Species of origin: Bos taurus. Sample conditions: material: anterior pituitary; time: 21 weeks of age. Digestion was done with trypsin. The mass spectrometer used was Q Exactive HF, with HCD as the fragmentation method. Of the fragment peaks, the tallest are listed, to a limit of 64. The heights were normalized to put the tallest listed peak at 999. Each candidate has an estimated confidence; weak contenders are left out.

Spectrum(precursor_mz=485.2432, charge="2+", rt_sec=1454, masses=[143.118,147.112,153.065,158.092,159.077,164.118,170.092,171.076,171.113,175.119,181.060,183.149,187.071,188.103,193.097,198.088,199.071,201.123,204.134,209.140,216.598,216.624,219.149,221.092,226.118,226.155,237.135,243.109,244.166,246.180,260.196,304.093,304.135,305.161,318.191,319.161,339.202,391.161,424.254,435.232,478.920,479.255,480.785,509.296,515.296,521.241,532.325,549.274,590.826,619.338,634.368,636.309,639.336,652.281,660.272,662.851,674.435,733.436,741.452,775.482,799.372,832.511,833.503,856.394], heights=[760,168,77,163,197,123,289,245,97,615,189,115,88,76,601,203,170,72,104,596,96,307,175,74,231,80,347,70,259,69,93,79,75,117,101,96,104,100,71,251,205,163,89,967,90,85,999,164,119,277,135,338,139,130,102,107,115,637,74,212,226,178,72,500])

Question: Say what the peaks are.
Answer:
143.118,a_2
158.092,y_1-NH3
171.113,b_2
175.119,y_1
435.232,y_3
549.274,y_4
636.309,y_5
799.372,y_6
856.394,y_7

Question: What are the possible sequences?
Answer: LGYSNPYR, 0.99

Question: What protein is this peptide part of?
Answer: Ferrochelatase, mitochondrial (FECH, P22600), residues 284 to 291.

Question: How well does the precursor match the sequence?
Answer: The calculated value is m/z 485.2431, and the resulting error is +0.3 ppm.